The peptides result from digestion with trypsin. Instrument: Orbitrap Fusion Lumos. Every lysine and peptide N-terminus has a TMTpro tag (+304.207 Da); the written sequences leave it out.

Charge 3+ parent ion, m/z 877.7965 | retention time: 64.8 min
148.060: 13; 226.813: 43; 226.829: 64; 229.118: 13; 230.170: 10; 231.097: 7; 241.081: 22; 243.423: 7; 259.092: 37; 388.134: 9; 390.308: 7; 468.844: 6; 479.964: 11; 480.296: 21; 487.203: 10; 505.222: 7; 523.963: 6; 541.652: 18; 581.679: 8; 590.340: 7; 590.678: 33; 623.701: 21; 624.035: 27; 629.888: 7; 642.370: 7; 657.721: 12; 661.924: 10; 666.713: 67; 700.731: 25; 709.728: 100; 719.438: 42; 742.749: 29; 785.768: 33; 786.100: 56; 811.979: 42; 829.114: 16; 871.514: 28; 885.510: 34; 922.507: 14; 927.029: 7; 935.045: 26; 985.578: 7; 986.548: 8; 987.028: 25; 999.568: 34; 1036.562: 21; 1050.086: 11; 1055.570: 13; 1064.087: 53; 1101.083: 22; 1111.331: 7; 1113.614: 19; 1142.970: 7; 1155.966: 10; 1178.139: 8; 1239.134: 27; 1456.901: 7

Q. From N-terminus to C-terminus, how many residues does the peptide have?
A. The peptide has 18 residues.

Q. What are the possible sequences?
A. RAATSVKDANFVEEVEEE
P(correct): 99%
Other contenders: none close

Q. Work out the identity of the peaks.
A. [(148.060, "y1 +E"), (661.924, "b7(2+)"), (719.438, "b8(2+) +D"), (811.979, "b10(2+) +AN"), (885.510, "b11(2+) +F"), (935.045, "b12(2+) +V"), (999.568, "b13(2+) +E"), (1064.087, "b14(2+) +E"), (1113.614, "b15(2+) +V"), (1178.139, "b16(2+) +E"), (259.092, "y2-18"), (388.134, "y3-18"), (487.203, "y4-18"), (1055.570, "b14-17(2+)")]

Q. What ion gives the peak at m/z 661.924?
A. The peak at m/z 661.924 belongs to b7(2+), i.e. the first 7 residues (RAATSVK), charge 2+.

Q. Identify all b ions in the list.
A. b7, b8, b10, b11, b12, b13, b14, b15 and b16.